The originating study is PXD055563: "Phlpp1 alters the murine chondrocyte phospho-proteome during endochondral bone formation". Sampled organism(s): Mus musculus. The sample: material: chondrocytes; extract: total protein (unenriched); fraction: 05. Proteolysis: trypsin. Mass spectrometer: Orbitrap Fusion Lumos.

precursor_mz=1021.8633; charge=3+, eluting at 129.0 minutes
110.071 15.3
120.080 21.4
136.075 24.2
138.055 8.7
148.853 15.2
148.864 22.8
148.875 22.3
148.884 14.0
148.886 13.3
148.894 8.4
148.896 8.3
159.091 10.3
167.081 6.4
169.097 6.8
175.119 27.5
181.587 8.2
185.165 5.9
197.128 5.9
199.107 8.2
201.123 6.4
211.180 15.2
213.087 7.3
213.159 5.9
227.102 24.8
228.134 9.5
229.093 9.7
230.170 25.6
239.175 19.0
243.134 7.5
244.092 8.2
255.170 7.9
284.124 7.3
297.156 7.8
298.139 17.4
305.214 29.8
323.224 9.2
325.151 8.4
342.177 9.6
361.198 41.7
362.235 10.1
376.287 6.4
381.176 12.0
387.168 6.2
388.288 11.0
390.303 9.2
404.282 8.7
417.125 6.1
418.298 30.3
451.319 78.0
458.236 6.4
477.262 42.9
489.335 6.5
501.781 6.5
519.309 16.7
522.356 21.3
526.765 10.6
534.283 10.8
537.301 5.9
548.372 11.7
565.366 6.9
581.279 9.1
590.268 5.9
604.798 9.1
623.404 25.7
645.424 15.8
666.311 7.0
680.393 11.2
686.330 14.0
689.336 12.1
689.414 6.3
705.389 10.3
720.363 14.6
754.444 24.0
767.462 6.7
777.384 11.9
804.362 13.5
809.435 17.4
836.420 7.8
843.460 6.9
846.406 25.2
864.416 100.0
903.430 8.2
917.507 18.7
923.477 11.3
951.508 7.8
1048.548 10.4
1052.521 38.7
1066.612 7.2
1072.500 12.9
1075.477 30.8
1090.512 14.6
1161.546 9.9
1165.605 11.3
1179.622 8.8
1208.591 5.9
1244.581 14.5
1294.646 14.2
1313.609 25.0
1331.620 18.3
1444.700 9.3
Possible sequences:
- (+304.21)-GN(+0.98)GWGSPEATSLVLNNLMYMTAK(+304.21) (99%)
Modified residues: a TMTpro tag on the N-terminus, deamidation on N2 and a TMTpro tag on K23; Molecular formula: C123[13C]14H217N29[15N]4O41S2; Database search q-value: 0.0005; Source protein: Protein furry homolog (Fry, E9Q8I9); Location: 1403-1425; Taxon: Mus musculus; Measured neutral mass: 3062.568 Da
Fragment matches:
y1	451.319
y2	522.356
y3	623.404
y4	754.444
y5	917.507
y6	1048.548
b1	362.235
b2	477.262
b3	534.283
b4	720.363
b5	777.384
b6	864.416
b8	1090.512
b9	1161.546
b6-H2O	846.406
b8-H2O	1072.500
b10-H2O	1244.581
b11-H2O	1331.620
b12-H2O	1444.700
a6	836.420
int PEA	298.139
int LNN	342.177
imm(Y)	136.075
imm(W)	159.091
cleaved tag	305.214